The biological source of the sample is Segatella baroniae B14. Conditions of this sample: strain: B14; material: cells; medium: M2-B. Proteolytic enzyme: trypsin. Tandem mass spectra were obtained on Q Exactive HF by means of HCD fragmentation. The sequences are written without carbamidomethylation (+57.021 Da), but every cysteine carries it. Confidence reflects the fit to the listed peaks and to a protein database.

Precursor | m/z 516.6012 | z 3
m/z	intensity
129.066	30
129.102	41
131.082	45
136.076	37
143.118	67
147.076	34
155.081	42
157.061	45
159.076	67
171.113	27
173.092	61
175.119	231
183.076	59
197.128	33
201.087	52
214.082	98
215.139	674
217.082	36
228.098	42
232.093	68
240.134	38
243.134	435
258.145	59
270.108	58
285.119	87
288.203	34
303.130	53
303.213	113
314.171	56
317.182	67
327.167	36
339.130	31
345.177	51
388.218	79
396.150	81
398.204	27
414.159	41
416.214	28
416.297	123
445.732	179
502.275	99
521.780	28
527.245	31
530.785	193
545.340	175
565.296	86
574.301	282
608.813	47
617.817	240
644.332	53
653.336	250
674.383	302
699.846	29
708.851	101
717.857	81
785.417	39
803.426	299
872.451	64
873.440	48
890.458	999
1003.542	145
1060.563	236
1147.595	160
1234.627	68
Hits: {"IEASSGLSEEEIKR": "99%"}
Calculated monoisotopic mass: 1546.7839 Da
Precursor error: -1.4 ppm
Explained intensity: 87%
Bonds covered: 13 of 13
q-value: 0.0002
Protein match: Chaperone protein DnaK (dnaK, D8DYF6)
Location: 496-509
Organism: Segatella baroniae
Measured neutral mass: 1546.782 Da
Peaks accounted for: 131.082 = internal AS-CO; 143.118 = internal GL-CO; 159.076 = internal AS; 171.113 = internal GL; 173.092 = internal EA-CO; 175.119 = y1; 183.076 = internal EA-H2O; 201.087 = internal EA; 214.082 = internal SSG-H2O; 215.139 = a2; 217.082 = internal SE; 232.093 = internal SSG; 240.134 = internal SGL-H2O; 243.134 = b2; 258.145 = internal SGL; 303.130 = internal ASSG; 303.213 = y2; 314.171 = b3; 345.177 = internal SSGL; 416.297 = y3; 445.732 = y7++; 502.275 = y8++; 521.780 = y9-H2O++; 527.245 = b6-H2O; 530.785 = y9++; 545.340 = y4; 565.296 = y10-H2O++; 574.301 = y10++; 608.813 = y11-H2O++; 617.817 = y11++; 644.332 = y12-H2O++; 653.336 = y12++; 674.383 = y5; 708.851 = y13-H2O++; 717.857 = y13++; 785.417 = y6-H2O; 803.426 = y6; 872.451 = y7-H2O; 890.458 = y7; 1003.542 = y8; 1060.563 = y9; 1147.595 = y10; 1234.627 = y11